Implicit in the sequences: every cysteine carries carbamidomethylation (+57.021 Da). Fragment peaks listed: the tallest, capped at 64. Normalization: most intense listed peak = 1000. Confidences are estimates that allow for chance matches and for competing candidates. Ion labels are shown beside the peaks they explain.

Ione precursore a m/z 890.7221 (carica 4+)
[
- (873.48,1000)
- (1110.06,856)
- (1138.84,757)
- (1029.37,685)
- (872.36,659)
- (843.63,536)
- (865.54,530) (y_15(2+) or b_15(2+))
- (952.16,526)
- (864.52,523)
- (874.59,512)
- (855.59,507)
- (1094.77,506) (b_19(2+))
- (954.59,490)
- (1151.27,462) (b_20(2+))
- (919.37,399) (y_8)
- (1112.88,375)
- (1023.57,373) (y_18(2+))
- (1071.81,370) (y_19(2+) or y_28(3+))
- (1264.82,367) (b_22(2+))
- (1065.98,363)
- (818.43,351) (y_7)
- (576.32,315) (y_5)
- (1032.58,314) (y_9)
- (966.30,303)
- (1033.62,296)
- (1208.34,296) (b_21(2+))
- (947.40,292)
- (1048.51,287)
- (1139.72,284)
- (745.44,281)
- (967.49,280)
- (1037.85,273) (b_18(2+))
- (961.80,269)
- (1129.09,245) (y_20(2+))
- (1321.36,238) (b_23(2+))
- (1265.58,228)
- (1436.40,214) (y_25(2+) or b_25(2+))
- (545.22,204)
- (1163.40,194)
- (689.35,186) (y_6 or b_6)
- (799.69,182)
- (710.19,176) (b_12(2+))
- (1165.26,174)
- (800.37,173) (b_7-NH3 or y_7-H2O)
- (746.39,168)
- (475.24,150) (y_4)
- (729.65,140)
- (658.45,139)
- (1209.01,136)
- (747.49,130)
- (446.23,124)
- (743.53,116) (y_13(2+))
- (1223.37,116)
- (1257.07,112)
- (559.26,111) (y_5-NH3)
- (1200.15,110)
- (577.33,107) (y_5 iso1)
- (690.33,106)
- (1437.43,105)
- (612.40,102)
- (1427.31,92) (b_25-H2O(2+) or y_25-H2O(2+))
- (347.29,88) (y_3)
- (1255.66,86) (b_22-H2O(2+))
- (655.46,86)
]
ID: VTM[+15.9949]LIDQLCGRDPTLTDELLNILTELTQLSK
Conf.: 99%
Lower-ranked matches: none
Modifications: oxidation on M3
Molecular formula: C153H263N39O53S2
Cleavages seen: 13 of 30
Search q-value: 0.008
Measured neutral mass: 3558.859 Da
Cleavage: one end was not made by the enzyme

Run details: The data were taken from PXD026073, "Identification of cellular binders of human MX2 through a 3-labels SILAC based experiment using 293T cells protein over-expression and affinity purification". The sample material stems from Homo sapiens. Conditions of this sample: strain: 293T; material: cell lysate; extract: streptavidin affinity purification. The enzyme used for digestion was trypsin. These spectra were measured on LTQ Orbitrap Velos. MS2 resolution: low (0.5 m/z tolerance).